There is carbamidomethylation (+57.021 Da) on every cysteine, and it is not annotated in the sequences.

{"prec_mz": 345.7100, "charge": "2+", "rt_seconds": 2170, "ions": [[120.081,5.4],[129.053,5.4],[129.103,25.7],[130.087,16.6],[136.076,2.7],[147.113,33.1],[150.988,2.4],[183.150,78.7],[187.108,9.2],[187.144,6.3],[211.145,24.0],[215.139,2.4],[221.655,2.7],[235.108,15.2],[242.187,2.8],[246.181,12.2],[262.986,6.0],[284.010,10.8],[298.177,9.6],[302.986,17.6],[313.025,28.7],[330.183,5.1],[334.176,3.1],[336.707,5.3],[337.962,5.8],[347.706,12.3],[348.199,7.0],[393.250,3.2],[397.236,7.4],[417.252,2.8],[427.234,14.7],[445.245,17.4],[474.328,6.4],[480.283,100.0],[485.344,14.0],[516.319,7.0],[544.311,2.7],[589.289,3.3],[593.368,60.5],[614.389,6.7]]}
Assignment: PISFVK
Confidence: 80%
Other possibilities: PLSFVK, 5%
Measured neutral mass: 689.405 Da
Explained peaks (best match): 120.08 = F immonium; 129.10 = y1-H2O; 130.09 = y1-NH3; 147.11 = y1; 183.15 = a2; 211.15 = b2; 235.11 = SF internal; 246.18 = y2; 298.18 = b3; 334.18 = SFV internal; 336.71 = parent-H2O^2+; 393.25 = y3; 417.25 = a4; 427.23 = b4-H2O; 445.25 = b4; 480.28 = y4; 516.32 = a5; 544.31 = b5; 593.37 = y5

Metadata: Derived from Homo sapiens. Digest: trypsin. Fragmentation type: HCD.